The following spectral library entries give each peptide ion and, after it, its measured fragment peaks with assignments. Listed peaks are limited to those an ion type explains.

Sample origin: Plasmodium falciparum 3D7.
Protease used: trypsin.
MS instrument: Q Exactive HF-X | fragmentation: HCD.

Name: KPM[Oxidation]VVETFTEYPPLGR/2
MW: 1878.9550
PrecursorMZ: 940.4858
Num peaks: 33
136.08 17 immonium Y
175.12 11 y1+
226.16 25 b2+
232.14 11 y2+
245.10 21 internal PM[Oxidation]
309.19 9 b3-CH4SO+
344.16 19 internal PM[Oxidation]V
355.18 5 b3-H2O+
373.19 5 b3+
408.26 11 b4-CH4SO+
442.28 11 y4+
443.24 8 internal PM[Oxidation]VV
472.26 12 b4+
507.33 15 b5-CH4SO+
522.31 13 y5-NH3+
539.33 75 y5+
571.33 12 b5+
700.37 6 b6+
702.39 35 y6+
737.42 5 b7-CH4SO+
831.44 13 y7+
908.49 100 prec-CH4SO++
1079.55 27 y9+
1178.59 7 b10+
1180.60 41 y10+
1292.63 4 y11-NH3+
1309.64 51 y11+
1341.66 13 b11+
1408.71 43 y12+
1507.79 26 y13+
1590.82 15 y14-CH4SO+
1654.81 9 y14+
1751.88 6 y15+
Confidence: confident

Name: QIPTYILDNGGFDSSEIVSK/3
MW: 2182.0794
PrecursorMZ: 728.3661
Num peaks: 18
214.16 100 a2+
234.15 64 y2+
333.21 34 y3+
344.16 25 internal PTY-H2O
362.17 31 internal PTY
446.30 18 y4+
475.26 39 internal IPTY
585.30 20 b5-H2O+
586.29 19 b5-NH3+
603.31 28 b5+
662.37 26 y6+
716.40 31 b6+
749.41 36 y7+
864.44 92 y8+
1011.50 27 y9+
1068.52 24 y10+
1125.54 30 y11+
1239.59 20 y12+
Confidence: confident

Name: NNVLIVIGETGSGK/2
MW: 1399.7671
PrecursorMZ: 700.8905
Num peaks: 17
129.10 53 y1-H2O+
147.11 24 y1+
229.09 100 b2+
300.17 9 a3+
311.14 12 b3-NH3+
328.16 88 b3+
348.19 9 y4+
424.22 7 b4-NH3+
441.25 24 b4+
449.24 16 y5+
554.33 10 b5+
578.28 4 y6+
635.30 33 y7+
748.39 30 y8+
847.45 44 y9+
960.54 36 y10+
1073.63 32 y11+
Confidence: confident

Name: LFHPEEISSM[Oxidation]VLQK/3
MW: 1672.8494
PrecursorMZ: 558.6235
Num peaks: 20
120.08 100 immonium F
129.10 49 y1-H2O+
147.11 30 y1+
258.14 14 y2-NH3+
275.17 16 y2+
356.15 13 internal PEE
388.26 15 y3+
398.22 45 b3+
421.17 7 internal SSM[Oxidation]V
487.33 15 y4+
493.21 5 internal HPEE
634.36 10 y5+
657.39 10 y6-CH4SO+
721.40 16 y6+
744.43 15 y7-CH4SO+
753.36 54 b6+
808.42 28 y7+
866.44 15 b7+
953.47 5 b8+
1022.50 4 b9-H2O+
Confidence: confident

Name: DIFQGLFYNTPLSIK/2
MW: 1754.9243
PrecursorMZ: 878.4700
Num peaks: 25
129.10 44 y1-H2O+
130.09 20 y1-NH3+
136.08 53 immonium Y
147.11 19 y1+
183.15 14 internal PL-CO
201.12 100 a2+
211.14 13 internal PL
229.12 80 b2+
276.13 74 internal FQ
299.17 19 internal QGL
333.16 26 internal FQG
347.23 25 y3+
376.19 20 b3+
526.23 12 internal FYNT
557.37 96 y5+
561.27 29 b5+
658.41 26 y6+
681.87 8 y12-H2O++
918.50 10 y8-NH3+
935.52 64 y8+
1082.59 91 y9+
1195.66 17 y10+
1252.70 94 y11+
1363.73 15 y12-NH3+
1380.76 16 y12+
Confidence: confident

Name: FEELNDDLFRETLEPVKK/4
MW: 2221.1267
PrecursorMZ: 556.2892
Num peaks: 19
169.13 15 internal PV-CO
187.14 47 internal TL-CO
197.13 36 internal PV
215.14 43 internal TL
236.17 17 y4++
249.12 100 a2+
275.21 45 y2+
277.12 60 b2+
325.22 21 internal PVK
326.17 8 internal EPV
374.28 10 y3+
406.16 35 b3+
471.33 83 y4+
582.36 13 y5-H2O+
623.87 17 y10++
680.40 13 y11++
737.92 15 y12++
795.43 16 y13++
852.46 29 y14++
Confidence: confident